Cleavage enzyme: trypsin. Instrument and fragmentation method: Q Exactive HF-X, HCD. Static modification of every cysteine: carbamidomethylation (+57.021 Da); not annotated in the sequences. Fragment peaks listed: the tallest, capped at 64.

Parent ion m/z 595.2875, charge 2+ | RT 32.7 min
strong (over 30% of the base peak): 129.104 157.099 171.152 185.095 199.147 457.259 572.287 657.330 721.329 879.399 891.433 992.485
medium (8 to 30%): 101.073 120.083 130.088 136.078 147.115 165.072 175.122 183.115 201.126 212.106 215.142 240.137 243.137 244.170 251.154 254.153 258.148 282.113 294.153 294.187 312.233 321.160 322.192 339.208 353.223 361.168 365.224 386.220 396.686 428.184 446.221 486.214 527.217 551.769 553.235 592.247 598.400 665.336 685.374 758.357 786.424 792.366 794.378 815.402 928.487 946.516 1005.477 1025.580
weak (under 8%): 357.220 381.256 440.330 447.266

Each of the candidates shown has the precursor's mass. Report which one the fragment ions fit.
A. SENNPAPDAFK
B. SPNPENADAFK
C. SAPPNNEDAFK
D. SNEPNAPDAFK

Best fit: B
Matches among the b and y ions: 4 for A, 10 for B, 4 for C and 5 for D.

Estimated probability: 0.99
Identified fragments:
mz,ion
120.083,imm F
129.104,y1-H2O
130.088,y1-NH3
147.115,y1
157.099,a2
185.095,b2
282.113,b3-NH3
294.187,y2
365.224,y3
446.221,y8(2+)
527.217,internal-PENAD
551.769,y10(2+)
665.336,y6
794.378,y7
891.433,y8
1005.477,y9
Probable second peptide in the scan: VVISAPASGDM(ox)K/2 at m/z 595.82, with b2 199.147, y2 294.153, b3 312.233, y5 553.235, y7 721.329, y8 792.366, y9 879.399, y10 992.485